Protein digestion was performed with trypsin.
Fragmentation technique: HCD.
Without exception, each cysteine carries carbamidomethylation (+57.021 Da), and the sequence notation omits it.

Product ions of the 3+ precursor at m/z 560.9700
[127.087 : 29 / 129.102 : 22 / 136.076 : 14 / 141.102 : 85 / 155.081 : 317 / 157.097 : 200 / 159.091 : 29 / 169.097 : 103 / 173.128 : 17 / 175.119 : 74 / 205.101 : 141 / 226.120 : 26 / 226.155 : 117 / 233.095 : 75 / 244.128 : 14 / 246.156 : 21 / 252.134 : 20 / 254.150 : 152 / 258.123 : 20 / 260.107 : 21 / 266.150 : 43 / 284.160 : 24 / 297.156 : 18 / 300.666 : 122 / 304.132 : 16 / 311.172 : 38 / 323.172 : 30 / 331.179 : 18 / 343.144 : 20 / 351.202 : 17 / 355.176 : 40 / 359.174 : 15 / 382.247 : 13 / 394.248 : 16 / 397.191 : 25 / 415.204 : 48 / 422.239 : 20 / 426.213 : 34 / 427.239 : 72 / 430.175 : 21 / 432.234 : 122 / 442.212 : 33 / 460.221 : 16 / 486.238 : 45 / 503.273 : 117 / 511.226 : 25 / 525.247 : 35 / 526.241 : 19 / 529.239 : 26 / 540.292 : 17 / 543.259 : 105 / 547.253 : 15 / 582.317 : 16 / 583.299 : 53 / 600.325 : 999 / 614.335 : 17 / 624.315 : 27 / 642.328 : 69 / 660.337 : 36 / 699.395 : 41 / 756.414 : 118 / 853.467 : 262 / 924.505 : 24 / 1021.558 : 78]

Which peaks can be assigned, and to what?
175.119 y1 +R, 246.156 y2 +A, 432.234 y3 +W, 503.273 y4 +A, 600.325 y5 +P, 300.666 y5^2+, 699.395 y6 +V, 756.414 y7 +G, 853.467 y8 +P, 427.239 y8^2+, 924.505 y9 +A, 1021.558 y10 +P, 233.095 b2 +TM, 304.132 b3 +A, 460.221 b5 +GV, 547.253 b6 +S, 660.337 b7 +L, 415.204 y3-17, 583.299 y5-17, 343.144 b4-18, 442.212 b5-18, 529.239 b6-18, 642.328 b7-18, 205.101 a2, 127.087 internal-PG-28, 129.102 internal-GV-28, 141.102 internal-PA-28, 155.081 internal-PG, 157.097 internal-GV, 169.097 internal-PA, 226.120 internal-APG, 244.128 internal-GVS, 254.150 internal-PGV, 258.123 internal-AW, 260.107 internal-MAG, 266.150 internal-PAP, 323.172 internal-PAPG, 351.202 internal-PGVP, 355.176 internal-PAW, 359.174 internal-MAGV, 422.239 internal-PAPGV, 426.213 internal-PAWA, 159.091 imm(W)

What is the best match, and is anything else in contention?
TMAGVSLPAPGVPAWAR
Probability: 0.99

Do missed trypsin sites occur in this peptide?
None.

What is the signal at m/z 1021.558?
The peak at m/z 1021.558 is y10: the last 10 residues (PAPGVPAWAR), charge 1+.

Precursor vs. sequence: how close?
Error +3.8 ppm vs. calculated m/z 560.9679.

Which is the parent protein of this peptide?
Male-enhanced antigen 1 (MEA1, Q16626), residues 144 to 160.